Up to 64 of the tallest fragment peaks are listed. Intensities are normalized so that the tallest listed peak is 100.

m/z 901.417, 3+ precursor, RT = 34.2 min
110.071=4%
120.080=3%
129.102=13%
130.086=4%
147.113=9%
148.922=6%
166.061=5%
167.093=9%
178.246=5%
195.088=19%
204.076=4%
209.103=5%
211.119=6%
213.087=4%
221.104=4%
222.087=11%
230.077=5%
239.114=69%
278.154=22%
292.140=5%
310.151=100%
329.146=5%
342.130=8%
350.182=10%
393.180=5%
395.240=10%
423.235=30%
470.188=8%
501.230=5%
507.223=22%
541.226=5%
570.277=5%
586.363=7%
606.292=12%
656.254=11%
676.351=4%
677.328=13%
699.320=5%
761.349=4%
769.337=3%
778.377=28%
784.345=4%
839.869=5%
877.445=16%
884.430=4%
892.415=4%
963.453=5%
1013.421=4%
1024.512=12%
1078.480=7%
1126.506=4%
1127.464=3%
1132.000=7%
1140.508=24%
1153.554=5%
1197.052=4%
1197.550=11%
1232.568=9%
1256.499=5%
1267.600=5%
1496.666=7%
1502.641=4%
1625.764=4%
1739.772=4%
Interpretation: THALPDEQADKNDNEFVTAVNDMK - secure, 99%
Theoretical neutral mass: 2701.2290 Da; Explained intensity: 80%; Cleavages seen: 18 of 23; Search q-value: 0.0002; From protein: Lon protease (lon, A0A2M8TTH5); Location: 136-159; Organism: Prevotella intermedia; Observed mass: 2701.229 Da
Fragment ions:
147.11: y1
278.15: y2
393.18: y3
507.22: y4
606.29: y5
677.33: y6
778.38: y7
877.45: y8
1024.51: y9
1153.55: y10
1267.60: y11
1496.67: y13
1140.51: y20(2+)
1197.05: y21(2+)
1232.57: y22(2+)
239.11: b2
310.15: b3
423.24: b4
892.42: b8
963.45: b9
1078.48: b10
839.87: b15(2+)
129.10: y1-H2O
130.09: y1-NH3
761.35: y7-NH3
1132.00: y20-NH3(2+)
221.10: b2-H2O
292.14: b3-H2O
211.12: a2
395.24: a4
209.10: int. HA
213.09: int. PD
230.08: int. ND
329.15: int. EQA
342.13: int. PDE
470.19: int. PDEQ
541.23: int. PDEQA
656.25: int. PDEQAD
110.07: imm H
120.08: imm F
1197.55: y21(2+) 13C

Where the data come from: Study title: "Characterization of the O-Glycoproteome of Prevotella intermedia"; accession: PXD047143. Derived from Prevotella intermedia ATCC 25611 = DSM 20706. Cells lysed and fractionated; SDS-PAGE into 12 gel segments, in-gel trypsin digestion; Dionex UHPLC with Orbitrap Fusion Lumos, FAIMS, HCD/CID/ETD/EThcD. Recorded for this sample: strain: ATCC 25611. Proteolytic enzyme: trypsin. Instrument and fragmentation method: Orbitrap Fusion Lumos, HCD.